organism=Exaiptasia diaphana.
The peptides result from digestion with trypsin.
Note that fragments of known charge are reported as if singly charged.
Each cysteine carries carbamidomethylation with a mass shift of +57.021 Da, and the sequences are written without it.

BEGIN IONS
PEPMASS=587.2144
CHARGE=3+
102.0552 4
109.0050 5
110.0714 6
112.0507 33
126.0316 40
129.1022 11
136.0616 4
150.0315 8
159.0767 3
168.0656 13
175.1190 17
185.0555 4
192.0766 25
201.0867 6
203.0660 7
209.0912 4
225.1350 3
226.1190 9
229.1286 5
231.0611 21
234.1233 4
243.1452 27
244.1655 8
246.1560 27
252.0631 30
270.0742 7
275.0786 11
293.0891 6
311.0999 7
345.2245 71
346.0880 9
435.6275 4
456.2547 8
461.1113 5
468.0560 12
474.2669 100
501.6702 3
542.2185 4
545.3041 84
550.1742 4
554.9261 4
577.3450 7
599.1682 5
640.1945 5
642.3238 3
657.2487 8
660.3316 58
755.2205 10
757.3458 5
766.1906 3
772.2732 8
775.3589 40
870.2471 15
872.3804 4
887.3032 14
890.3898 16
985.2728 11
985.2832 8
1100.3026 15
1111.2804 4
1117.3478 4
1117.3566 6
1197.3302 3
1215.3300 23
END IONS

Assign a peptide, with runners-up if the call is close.
NKS[+79.9663]DDDDDDDAEVAR
Estimated probability: 0.95

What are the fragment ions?
102.0552 -> E immonium, 175.1190 -> y1, 201.0867 -> int. AE, 203.0660 -> int. DD-CO, 225.1350 -> b2-H2O, 226.1190 -> b2-NH3, 229.1286 -> y2-NH3, 231.0611 -> int. DD, 243.1452 -> b2, 246.1560 -> y2, 345.2245 -> y3, 346.0880 -> int. DDD, 435.6275 -> b7(2+), 456.2547 -> y4-H2O, 461.1113 -> int. DDDD, 474.2669 -> y4, 501.6702 -> b9-H3PO4(2+), 542.2185 -> b5-H3PO4, 545.3041 -> y5, 599.1682 -> b10-H2O(2+), 640.1945 -> b5, 642.3238 -> y6-H2O, 657.2487 -> b6-H3PO4, 660.3316 -> y6, 755.2205 -> b6, 757.3458 -> y7-H2O, 772.2732 -> b7-H3PO4, 775.3589 -> y7, 870.2471 -> b7, 872.3804 -> y8-H2O, 887.3032 -> b8-H3PO4, 890.3898 -> y8, 985.2832 -> b8, 1100.3026 -> b9, 1117.3566 -> b10-H3PO4, 1197.3302 -> b10-H2O, 1215.3300 -> b10

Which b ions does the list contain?
b2, b5, b6, b7, b8, b9 and b10.

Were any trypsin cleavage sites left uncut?
The count is 1, after K2.